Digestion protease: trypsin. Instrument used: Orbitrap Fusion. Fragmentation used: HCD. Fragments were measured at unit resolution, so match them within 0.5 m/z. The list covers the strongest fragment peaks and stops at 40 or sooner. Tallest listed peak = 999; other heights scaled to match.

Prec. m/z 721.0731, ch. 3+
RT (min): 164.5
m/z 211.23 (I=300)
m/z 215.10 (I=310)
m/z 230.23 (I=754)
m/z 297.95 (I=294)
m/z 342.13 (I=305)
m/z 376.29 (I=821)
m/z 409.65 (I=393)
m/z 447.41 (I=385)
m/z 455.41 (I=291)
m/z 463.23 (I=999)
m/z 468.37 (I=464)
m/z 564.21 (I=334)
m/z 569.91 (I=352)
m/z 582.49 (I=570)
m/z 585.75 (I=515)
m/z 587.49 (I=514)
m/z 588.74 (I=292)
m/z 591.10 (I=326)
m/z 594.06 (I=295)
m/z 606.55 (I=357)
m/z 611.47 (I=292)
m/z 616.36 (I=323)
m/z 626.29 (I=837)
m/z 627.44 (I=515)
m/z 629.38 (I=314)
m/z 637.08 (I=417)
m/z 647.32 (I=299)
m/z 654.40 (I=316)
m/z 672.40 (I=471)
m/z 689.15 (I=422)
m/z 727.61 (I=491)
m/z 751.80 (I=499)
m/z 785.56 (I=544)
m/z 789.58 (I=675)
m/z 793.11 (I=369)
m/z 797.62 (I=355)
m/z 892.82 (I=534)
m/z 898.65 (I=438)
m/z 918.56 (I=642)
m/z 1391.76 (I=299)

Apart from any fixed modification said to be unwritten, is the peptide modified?
Yes. Reportable: a TMT 6/10/11-plex tag on the N-terminus and a TMT 6/10/11-plex tag on K14.

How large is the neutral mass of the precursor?
2160.197 Da, obtained as 3 × (m/z − 1.00728).

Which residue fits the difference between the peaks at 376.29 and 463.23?
The gap equals 86.94 and corresponds to serine (S), which has a residue mass of 87.03.

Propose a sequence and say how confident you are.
{"[TMT6plex]-NLQSLITLMEYYSK[TMT6plex]": 0.99}

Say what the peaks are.
- 376.29: y1
- 463.23: y2
- 626.29: y3
- 789.58: y4
- 918.56: y5
- 689.15: y9^2
- 672.40: b4
- 785.56: b5
- 898.65: b6

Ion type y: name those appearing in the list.
y1, y2, y3, y4, y5 and y9.

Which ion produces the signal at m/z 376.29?
That peak, m/z 376.29, is y1: the last residue (K), charge 1+.

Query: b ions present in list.
b4, b5 and b6.